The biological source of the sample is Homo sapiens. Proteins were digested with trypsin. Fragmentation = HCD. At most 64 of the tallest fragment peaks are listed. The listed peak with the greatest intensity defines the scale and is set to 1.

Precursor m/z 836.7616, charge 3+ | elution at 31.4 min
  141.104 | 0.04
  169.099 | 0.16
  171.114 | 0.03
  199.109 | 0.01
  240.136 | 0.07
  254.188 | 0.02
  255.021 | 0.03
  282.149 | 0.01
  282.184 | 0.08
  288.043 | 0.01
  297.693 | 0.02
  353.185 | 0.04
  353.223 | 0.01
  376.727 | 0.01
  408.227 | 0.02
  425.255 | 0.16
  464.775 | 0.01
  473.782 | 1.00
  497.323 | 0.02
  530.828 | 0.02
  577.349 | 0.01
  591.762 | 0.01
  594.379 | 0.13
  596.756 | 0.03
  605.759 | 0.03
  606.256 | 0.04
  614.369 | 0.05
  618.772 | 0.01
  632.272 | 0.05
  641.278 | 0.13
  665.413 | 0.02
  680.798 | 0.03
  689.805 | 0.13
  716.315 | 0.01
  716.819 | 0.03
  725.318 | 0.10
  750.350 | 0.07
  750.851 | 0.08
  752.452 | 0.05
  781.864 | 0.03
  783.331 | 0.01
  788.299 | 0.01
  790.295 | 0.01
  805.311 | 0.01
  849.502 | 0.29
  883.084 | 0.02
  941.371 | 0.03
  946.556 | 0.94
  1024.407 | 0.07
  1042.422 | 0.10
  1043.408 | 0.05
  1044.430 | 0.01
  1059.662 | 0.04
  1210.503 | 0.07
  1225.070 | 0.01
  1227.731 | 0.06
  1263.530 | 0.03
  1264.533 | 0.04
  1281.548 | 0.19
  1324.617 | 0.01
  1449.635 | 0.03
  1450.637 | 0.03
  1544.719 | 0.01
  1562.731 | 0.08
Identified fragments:
m/z 497.323: y4
m/z 594.379: y5
m/z 297.693: y5(2+)
m/z 665.413: y6
m/z 752.452: y7
m/z 376.727: y7(2+)
m/z 849.502: y8
m/z 425.255: y8(2+)
m/z 946.556: y9
m/z 473.782: y9(2+)
m/z 1227.731: y12
m/z 614.369: y12(2+)
m/z 941.371: b8
m/z 1042.422: b9
m/z 1210.503: b11
m/z 605.759: b11(2+)
m/z 1281.548: b12
m/z 641.278: b12(2+)
m/z 689.805: b13(2+)
m/z 1449.635: b14
m/z 725.318: b14(2+)
m/z 1562.731: b15
m/z 781.864: b15(2+)
m/z 577.349: y5-NH3
m/z 464.775: y9-H2O(2+)
m/z 1024.407: b9-H2O
m/z 596.756: b11-H2O(2+)
m/z 1263.530: b12-H2O
m/z 1264.533: b12-NH3
m/z 632.272: b12-H2O(2+)
m/z 680.798: b13-H2O(2+)
m/z 716.315: b14-H2O(2+)
m/z 716.819: b14-NH3(2+)
m/z 1544.719: b15-H2O
m/z 141.104: internal-PA-CO
m/z 169.099: internal-PA
m/z 171.114: internal-TP-CO
m/z 199.109: internal-TP
m/z 240.136: internal-PAA
m/z 282.149: internal-PPS
m/z 282.184: internal-PAL
m/z 353.185: internal-PPSA
m/z 353.223: internal-APAL
m/z 408.227: internal-PAAPA
m/z 606.256: b11(2+) isotope
m/z 1450.637: b14 isotope
Interpretation: ENTENHSETPAAPALPPSAPPKPR
How sure: confident
Lower-ranked matches: none found
Formula: C108H170N32O37
Precursor error: +9.0 ppm
Matched intensity: 91%
Backbone bonds with an ion: 12 of 23
Source protein: Phosphatase and actin regulator 2 (PHACTR2, O75167)
Precursor neutral mass: 2507.263 Da